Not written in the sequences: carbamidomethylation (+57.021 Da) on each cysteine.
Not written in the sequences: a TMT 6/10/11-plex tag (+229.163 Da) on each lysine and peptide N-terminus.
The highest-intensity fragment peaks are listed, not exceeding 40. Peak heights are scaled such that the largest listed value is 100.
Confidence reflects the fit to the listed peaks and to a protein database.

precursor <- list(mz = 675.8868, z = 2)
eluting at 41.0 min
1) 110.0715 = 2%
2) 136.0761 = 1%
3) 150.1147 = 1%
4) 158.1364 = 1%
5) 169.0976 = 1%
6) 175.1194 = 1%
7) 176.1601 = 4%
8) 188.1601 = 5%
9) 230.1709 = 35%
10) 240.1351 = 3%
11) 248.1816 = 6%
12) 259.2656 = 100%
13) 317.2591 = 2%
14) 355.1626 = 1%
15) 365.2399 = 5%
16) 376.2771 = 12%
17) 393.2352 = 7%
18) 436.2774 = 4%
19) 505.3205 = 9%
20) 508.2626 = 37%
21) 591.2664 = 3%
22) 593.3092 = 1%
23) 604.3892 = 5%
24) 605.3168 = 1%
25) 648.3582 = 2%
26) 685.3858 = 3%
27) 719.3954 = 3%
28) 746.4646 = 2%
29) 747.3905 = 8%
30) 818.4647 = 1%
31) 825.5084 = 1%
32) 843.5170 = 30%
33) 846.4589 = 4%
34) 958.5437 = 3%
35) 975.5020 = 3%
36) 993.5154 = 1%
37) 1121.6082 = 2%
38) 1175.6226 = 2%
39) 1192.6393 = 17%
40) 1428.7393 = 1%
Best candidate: YDPAAVEK (prob. 99%)
Chemical formula: C56[13C]8H101N11[15N]2O18; Calculated monoisotopic mass: 1349.7597 Da; Precursor mass error: -0.5 ppm; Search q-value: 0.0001; Protein: Valine--tRNA ligase (valS, Q05873); Residues: 12-19; Taxon: Bacillus subtilis; Measured neutral mass: 1349.759 Da; Order taken from the database: none
Fragment ions:
136.08,imm. Y
230.17,tag ion
240.14,internal PAA
355.16,internal DPAA
365.24,a1
376.28,y1
393.24,b1
505.32,y2
508.26,b2
604.39,y3
605.32,b3
719.40,a5
746.46,y5
747.39,b5
818.46,a6
825.51,y6-H2O
843.52,y6
846.46,b6
958.54,y7
975.50,b7

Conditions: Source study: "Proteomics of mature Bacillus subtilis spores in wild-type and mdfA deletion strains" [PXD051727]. Sample: Bacillus subtilis PY79. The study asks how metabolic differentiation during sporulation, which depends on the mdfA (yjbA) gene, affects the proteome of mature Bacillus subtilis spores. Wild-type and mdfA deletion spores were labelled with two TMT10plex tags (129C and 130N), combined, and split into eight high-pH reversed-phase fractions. Experimental condition: strain: PY79; material: mature spores; extract: high pH reversed-phase peptide fraction; fraction: 3. The protease used was trypsin. For these measurements the instrument was Orbitrap Fusion.